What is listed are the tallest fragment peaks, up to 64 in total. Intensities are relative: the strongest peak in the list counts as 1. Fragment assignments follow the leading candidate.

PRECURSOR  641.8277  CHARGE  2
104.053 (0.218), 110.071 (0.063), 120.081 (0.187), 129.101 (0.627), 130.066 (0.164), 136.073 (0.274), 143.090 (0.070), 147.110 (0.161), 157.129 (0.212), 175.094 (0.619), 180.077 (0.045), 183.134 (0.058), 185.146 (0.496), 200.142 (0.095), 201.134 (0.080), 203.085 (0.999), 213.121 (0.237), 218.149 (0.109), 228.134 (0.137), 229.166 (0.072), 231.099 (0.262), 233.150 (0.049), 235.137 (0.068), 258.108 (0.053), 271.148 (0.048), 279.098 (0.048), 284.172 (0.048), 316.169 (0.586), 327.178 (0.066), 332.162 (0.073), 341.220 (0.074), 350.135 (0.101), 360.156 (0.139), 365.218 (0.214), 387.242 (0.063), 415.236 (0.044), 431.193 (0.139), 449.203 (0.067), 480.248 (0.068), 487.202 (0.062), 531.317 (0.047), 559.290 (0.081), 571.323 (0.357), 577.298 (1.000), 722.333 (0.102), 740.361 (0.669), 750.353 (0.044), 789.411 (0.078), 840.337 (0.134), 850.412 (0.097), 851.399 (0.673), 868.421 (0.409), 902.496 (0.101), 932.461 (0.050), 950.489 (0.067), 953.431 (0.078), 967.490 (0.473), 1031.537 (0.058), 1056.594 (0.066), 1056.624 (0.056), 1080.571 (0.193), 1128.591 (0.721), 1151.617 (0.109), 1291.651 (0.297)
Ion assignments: 104.05: immonium M, 120.08: immonium F, 129.10: y1-18, 136.07: immonium Y, 147.11: y1, 203.09: b2, 218.15: y2, 228.13: internal-VQ, 316.17: b3, 341.22: internal-LVQ, 360.16: internal-PDF, 365.22: y3, 387.24: a4, 415.24: b4, 431.19: internal-PDFA, 480.25: y4, 559.29: y5-18, 577.30: y5, 740.36: y6, 850.41: y7-18, 851.40: y7-17, 868.42: y7, 967.49: y8, 1080.57: y9, 1151.62: y10
Proposed peptides:
1. MALVQYPDFAK: 0.99
PTMs: none | Formula: C60H91N13O16S | Matched intensity: 59% | Cleavages seen: 10 of 10 | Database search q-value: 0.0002 | Observed mass: 1281.641 Da | Residues the ladder does not order: none

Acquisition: Protease used: trypsin.